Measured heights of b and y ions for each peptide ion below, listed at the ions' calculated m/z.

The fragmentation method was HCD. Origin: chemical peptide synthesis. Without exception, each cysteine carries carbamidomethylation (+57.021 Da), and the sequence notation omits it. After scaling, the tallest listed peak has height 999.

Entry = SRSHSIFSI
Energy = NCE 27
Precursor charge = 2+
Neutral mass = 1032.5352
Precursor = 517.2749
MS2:
668.3475:999 = b6+
408.2116:817 = b7++
334.6774:764 = b6++
451.7276:678 = b8++
219.1339:667 = y2+
815.4158:643 = b7+
555.2634:337 = b5+
278.1353:277 = b5++
366.2024:222 = y3+
468.2314:170 = b4+
132.1019:163 = y1+
902.4479:128 = b8+
244.1404:37 = b2+
234.6193:24 = b4++
$$$$

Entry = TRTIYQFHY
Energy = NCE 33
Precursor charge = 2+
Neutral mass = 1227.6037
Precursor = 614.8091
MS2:
910.4781:999 = b7+
763.4097:652 = b6+
319.1401:525 = y2+
635.3511:218 = b5+
524.2722:186 = b8++
472.2878:110 = b4+
182.0812:110 = y1+
466.2085:93 = y3+
382.2085:66 = b6++
318.1792:57 = b5++
971.4622:43 = y7+
757.3304:37 = y5+
258.1561:37 = b2+
359.2037:29 = b3+
594.2671:24 = y4+
1047.5370:23 = b8+
$$$$

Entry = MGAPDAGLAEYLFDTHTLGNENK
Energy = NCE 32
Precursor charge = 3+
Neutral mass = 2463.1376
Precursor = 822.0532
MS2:
189.0692:999 = b2+
260.1064:508 = b3+
261.1557:320 = y2+
561.2627:285 = y5+
775.3945:258 = y7+
1275.5964:226 = y11+
876.4154:215 = y15++
674.3468:182 = y6+
776.3755:166 = y13++
1128.5280:158 = y10+
1013.5010:155 = y9+
507.2542:132 = y9++
1388.6804:125 = y12+
912.4534:116 = y8+
996.9867:106 = y18++
961.4681:98 = y17++
1103.0266:95 = y20++
638.3018:94 = y11++
147.1128:94 = y1+
1551.7438:91 = y13+
694.8439:87 = y12++
840.8969:79 = y14++
456.7303:72 = y8++
1054.5001:70 = y19++
1680.7864:52 = y14+
504.2412:49 = y4+
390.1983:49 = y3+
1751.8235:44 = y15+
932.9574:43 = y16++
472.1860:40 = b5+
543.2231:37 = b6+
564.7676:29 = y10++
1167.0559:17 = y22++
713.3287:16 = b8+
784.3658:14 = b9+
600.2446:14 = b7+
$$$$

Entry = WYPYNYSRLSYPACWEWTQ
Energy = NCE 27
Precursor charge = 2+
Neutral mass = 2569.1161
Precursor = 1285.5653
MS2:
1077.4458:999 = y8+
1110.9940:540 = y17++
1493.6848:539 = b11+
434.2034:240 = y3+
248.1241:238 = y2+
1243.5895:205 = b9+
1330.6215:103 = b10+
1240.5092:81 = y9+
1068.9673:79 = b16++
350.1499:71 = b2+
1212.5308:71 = b18++
147.0764:68 = y1+
$$$$

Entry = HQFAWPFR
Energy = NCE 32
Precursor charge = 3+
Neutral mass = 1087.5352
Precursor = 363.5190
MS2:
419.2401:999 = y3+
175.1190:481 = y1+
266.1248:457 = b2+
413.1932:343 = b3+
322.1874:301 = y2+
484.2303:264 = b4+
210.1237:158 = y3++
605.3195:60 = y4+
$$$$

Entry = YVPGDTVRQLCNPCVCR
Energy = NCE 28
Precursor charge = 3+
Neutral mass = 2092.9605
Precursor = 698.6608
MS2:
916.4216:999 = y15++
867.8953:178 = y14++
691.3015:163 = y5+
781.8710:113 = y12++
175.1190:92 = y1+
346.1544:83 = y5++
839.3845:78 = y13++
263.1390:58 = b2+
805.3444:52 = y6+
965.3750:38 = y7+
731.3472:34 = y11++
645.3190:29 = b11++
594.2487:28 = y4+
434.2180:22 = y3+
$$$$

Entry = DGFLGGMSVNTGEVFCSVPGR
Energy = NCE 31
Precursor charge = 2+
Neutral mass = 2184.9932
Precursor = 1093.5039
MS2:
329.1932:999 = y3+
1322.6157:741 = y12+
1508.7162:549 = y14+
1107.5251:526 = y10+
1208.5729:373 = y11+
175.1190:331 = y1+
822.3927:320 = y7+
1421.6842:317 = y13+
1753.7996:283 = y17+
675.3243:248 = y6+
320.1241:177 = b3+
515.2936:165 = y5+
$$$$

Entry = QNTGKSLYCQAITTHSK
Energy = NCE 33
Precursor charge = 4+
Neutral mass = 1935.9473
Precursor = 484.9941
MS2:
573.2991:999 = y5+
686.3832:363 = y6+
371.2037:330 = y3+
472.2514:254 = y4+
757.4203:210 = y7+
234.1448:180 = y2+
526.7451:161 = b9++
147.1128:106 = y1+
243.1088:90 = b2+
446.7298:70 = b8++
885.4789:68 = y8+
523.2584:63 = y9++
287.1532:29 = y5++
343.6952:28 = y6++
158.0887:23 = y4+++
379.2138:22 = y7++
892.4523:21 = b8+
604.7900:18 = y10++
1045.5095:16 = y9+
186.1055:12 = y3++
236.6293:12 = y4++
$$$$

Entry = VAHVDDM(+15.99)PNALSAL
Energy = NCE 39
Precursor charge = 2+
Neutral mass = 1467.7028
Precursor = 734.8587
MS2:
784.3294:999 = b7+
308.1717:834 = b3+
637.2940:476 = b6+
533.7347:338 = b10++
132.1019:324 = y1+
407.2401:292 = b4+
203.1390:285 = y2+
392.6683:168 = b7++
1066.4623:162 = b10+
498.2162:151 = b9++
522.2671:138 = b5+
995.4251:121 = b9+
290.1711:101 = y3+
171.1128:44 = b2+
441.1947:14 = b8++
403.2551:10 = y4+
881.3822:9 = b8+
$$$$

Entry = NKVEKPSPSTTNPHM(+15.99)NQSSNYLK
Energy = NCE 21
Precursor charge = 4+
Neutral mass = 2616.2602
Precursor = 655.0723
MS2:
792.3814:999 = y21+++
759.3586:326 = y20+++
786.6975:269 = b21+++
612.2845:214 = y16+++
243.1452:186 = b2+
832.9067:180 = b15++
555.6069:178 = b15+++
342.2136:165 = b3+
917.9230:143 = y16++
147.1128:130 = y1+
642.3331:121 = b12++
716.3444:99 = y19+++
506.5951:93 = b14+++
550.7557:91 = y9++
667.8115:91 = y11++
636.3074:88 = b17+++
824.3922:79 = b22+++
1009.9655:78 = y18++
724.8330:72 = y12++
961.4391:68 = y17++
$$$$

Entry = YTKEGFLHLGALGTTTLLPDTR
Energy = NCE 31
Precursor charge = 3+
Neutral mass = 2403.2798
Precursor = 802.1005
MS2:
276.1666:999 = y2+
488.2463:708 = y4+
1074.5790:473 = y10+
601.3304:423 = y5+
815.4622:380 = y7+
714.4145:346 = y6+
916.5098:279 = y8+
609.3193:249 = b11++
1315.7216:232 = y13+
488.7480:184 = b8++
265.1183:180 = b2+
1006.5442:159 = y19++
783.4359:150 = y15++
573.8007:143 = b10++
1017.5575:142 = y9+
1187.6631:141 = y11+
522.2559:138 = b4+
1070.5917:132 = y20++
665.8613:131 = b12++
976.4887:124 = b8+
175.1190:117 = y1+
694.3721:105 = b13++
942.0229:88 = y18++
839.4298:79 = b7+
1217.6313:79 = b11+
902.4856:76 = b17++
744.8959:60 = b14++
1428.8057:59 = y14+
1007.5540:57 = b19++
726.3457:55 = b6+
545.2900:52 = b9++
391.1936:47 = y3+
1330.7155:44 = b12+
244.6268:41 = y4++
393.2133:39 = b3+
509.2824:38 = y9++
$$$$

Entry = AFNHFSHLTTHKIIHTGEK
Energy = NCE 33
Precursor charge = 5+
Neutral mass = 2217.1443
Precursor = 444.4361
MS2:
147.1128:999 = y1+
434.2245:894 = y4+
684.3675:745 = y6+
571.2834:640 = y5+
333.1768:553 = y3+
797.4516:477 = y7+
632.8541:385 = y11++
219.1128:348 = b2+
531.8063:314 = y9++
286.1454:298 = y5++
582.3302:224 = y10++
925.5466:216 = y8+
689.3961:177 = y12++
629.3322:161 = b16+++
629.3392:161 = y16+++
667.3535:146 = y17+++
459.9331:125 = y12+++
474.5739:111 = b12+++
421.1906:106 = b7++
276.1554:101 = y2+
$$$$

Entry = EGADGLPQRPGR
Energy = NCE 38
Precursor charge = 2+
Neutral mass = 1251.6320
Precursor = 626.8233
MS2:
440.7592:999 = y8++
355.7065:291 = y6++
329.1932:234 = y3+
562.3020:169 = y11++
710.4056:152 = y6+
175.1190:136 = y1+
187.0713:85 = b2+
924.4534:44 = b9+
412.2485:40 = y7++
533.7913:34 = y10++
430.1569:28 = b5+
880.5112:24 = y8+
258.1085:21 = b3+
1078.5276:19 = b11+
613.3528:17 = y5+
373.1354:17 = b4+
543.2409:16 = b6+
485.2943:14 = y4+
498.2727:11 = y9++
$$$$